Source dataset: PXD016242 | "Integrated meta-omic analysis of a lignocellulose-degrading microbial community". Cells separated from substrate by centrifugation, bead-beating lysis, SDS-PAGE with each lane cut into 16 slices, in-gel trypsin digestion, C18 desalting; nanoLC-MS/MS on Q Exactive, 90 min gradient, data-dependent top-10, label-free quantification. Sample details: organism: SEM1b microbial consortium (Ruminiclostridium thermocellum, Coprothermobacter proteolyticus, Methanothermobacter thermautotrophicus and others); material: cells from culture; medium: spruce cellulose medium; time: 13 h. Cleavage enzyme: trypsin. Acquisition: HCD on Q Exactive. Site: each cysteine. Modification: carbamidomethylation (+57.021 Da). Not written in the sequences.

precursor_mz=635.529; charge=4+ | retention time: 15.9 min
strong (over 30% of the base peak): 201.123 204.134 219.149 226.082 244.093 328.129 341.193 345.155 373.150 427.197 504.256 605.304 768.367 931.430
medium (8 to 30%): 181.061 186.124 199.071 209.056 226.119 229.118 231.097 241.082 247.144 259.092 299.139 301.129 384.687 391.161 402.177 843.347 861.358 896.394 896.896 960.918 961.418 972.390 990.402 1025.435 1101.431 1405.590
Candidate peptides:
1. ENFVEEGSNKTDEEYYTYHGK | secure
PTMs: none
Calculated monoisotopic mass: 2538.0823 Da
Bonds covered: 12 of 20
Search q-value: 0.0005
Source protein: DUF177 domain-containing protein (Cthe_1027, A3DE80)
Taxon: Acetivibrio thermocellus
Precursor neutral mass: 2538.087 Da
Order not shown by the fragments: E1-N2, G7-K10, T11-E14, G20-K21
Explained peaks: 186.12 (y2-H2O) | 201.12 (VE-CO internal) | 204.13 (y2) | 219.15 (FV-CO internal) | 226.08 (b2-H2O) | 229.12 (VE internal) | 231.10 (EE-CO internal) | 241.08 (EE-H2O internal) | 244.09 (b2) | 247.14 (FV internal) | 259.09 (EE internal) | 301.13 (YH internal) | 341.19 (y3) | 373.15 (b3-H2O) | 384.69 (y6++) | 391.16 (b3) | 402.18 (TYH internal) | 504.26 (y4) | 605.30 (y5) | 768.37 (y6) | 896.39 (y15++) | 896.90 (y15++ isotope) | 931.43 (y7) | 960.92 (y16++) | 961.42 (y16++ isotope) | 1025.44 (y17++) | 1405.59 (y11)